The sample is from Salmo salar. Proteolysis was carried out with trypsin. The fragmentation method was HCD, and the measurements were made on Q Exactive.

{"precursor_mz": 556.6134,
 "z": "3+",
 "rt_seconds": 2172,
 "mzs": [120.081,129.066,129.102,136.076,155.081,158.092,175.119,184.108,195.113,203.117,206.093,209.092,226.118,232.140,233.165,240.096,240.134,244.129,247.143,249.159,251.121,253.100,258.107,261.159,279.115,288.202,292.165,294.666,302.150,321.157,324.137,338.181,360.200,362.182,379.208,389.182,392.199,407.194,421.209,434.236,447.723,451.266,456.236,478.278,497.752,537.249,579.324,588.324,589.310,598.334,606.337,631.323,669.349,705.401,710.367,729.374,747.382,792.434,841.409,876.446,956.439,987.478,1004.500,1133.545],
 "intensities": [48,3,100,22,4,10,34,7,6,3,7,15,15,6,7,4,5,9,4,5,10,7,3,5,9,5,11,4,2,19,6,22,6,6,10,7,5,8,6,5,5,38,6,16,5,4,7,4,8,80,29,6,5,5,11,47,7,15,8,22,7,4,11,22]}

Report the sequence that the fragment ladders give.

At charge 3+, a precursor m/z of 556.6134 gives a neutral mass of 1666.818 Da.

The y ions, taken from the C-terminus, build up from water plus a proton (19.018):
y1 175.119: +156.101 = R
y2 338.181: +163.062 = Y
y3 451.266: +113.085 = L/I
y4 598.334: +147.068 = F
y5 729.374: +131.040 = M
y6 876.446: +147.072 = F
y7 1004.500: +128.054 = Q
y8 1133.545: +129.045 = E
The gap from the last y ion to the whole peptide (MH+) is 534.28, which corresponds to a gap (residues unknown)

b-ion series, N-terminus onward, starting at 1.007 (a proton):
b2 244.129: +243.122 = tentatively D + K, or R + S, order unknown
b3 407.194: +163.065 = Y

Between the cleavages of b 407.194 and y 1133.545, by the precursor mass: 128.09 = K

These singly charged ions give only part of the sequence: <243.122>YKEQFMFLYR. L = Leu or Ile.

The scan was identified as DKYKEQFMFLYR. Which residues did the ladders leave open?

243.122 = DK (calculated 243.122)
Peptide mass: 1666.818 Da (calculated).

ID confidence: secure
What each peak is:
598.334	y4
120.081	imm F
729.374	y5
451.266	y3
175.119	y1
1133.545	y8
136.076	imm Y
876.446	y6
338.181	y2
321.157	y2-NH3
226.118	b2-H2O
292.165	KY internal
1004.500	y7
158.092	y1-NH3
251.121	FM-CO internal
244.129	b2
279.115	FM internal
407.194	b3
233.165	FL-CO internal
389.182	b3-H2O
631.323	y9++
421.209	YKE internal
434.236	y3-NH3
261.159	FL internal
392.199	MFL internal
987.478	y7-NH3
240.096	EQ-H2O internal
258.107	EQ internal